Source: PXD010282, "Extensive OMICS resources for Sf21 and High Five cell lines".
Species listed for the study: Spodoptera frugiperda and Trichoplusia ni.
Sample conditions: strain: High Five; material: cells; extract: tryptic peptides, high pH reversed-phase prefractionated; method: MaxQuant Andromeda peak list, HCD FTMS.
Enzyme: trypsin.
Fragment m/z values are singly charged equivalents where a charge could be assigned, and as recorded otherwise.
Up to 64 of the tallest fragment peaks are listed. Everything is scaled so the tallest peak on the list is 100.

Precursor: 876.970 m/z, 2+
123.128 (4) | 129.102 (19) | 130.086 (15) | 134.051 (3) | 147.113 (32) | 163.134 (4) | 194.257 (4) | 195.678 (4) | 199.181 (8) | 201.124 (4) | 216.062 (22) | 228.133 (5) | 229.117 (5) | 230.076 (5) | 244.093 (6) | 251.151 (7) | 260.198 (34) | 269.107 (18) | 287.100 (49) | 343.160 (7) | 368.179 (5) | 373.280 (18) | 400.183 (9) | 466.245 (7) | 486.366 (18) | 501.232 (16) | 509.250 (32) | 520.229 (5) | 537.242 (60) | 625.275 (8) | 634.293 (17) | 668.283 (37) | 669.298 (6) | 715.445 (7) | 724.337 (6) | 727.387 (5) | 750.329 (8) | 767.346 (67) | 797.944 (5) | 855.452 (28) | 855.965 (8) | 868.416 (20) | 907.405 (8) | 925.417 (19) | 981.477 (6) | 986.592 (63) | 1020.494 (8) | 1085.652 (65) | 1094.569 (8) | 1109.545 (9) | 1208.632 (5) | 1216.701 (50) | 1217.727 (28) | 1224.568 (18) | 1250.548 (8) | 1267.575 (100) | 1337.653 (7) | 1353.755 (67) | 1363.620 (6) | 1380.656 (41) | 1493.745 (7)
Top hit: [Carbamyl]-DGALHMVGTLNDILIK - 0.85
Mods: carbamylation on the N-terminus
Calculated monoisotopic mass: 1751.9240 Da
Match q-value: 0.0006
Observed mass: 1751.925 Da
Stretches of unproven order: G8-T9, N11-D12
Peak identities: 129.102: y1-H2O | 130.086: y1-NH3 | 147.113: y1 | 201.124: DI-CO internal | 216.062: b2 | 228.133: LN internal | 229.117: DI internal | 230.076: ND internal | 251.151: LH internal | 260.198: y2 | 269.107: HM internal | 287.100: b3 | 343.160: LND internal | 368.179: HMV internal | 373.280: y3 | 400.183: b4 | 486.366: y4 | 509.250: a5 | 537.242: b5 | 634.293: b12^2 | 668.283: b6 | 715.445: y6 | 767.346: b7 | 797.944: y15^2 | 907.405: b9-H2O | 925.417: b9 | 986.592: y9 | 1020.494: b10-H2O | 1085.652: y10 | 1216.701: y11 | 1250.548: b12-NH3 | 1267.575: b12 | 1353.755: y12 | 1363.620: b13-NH3 | 1380.656: b13 | 1493.745: b14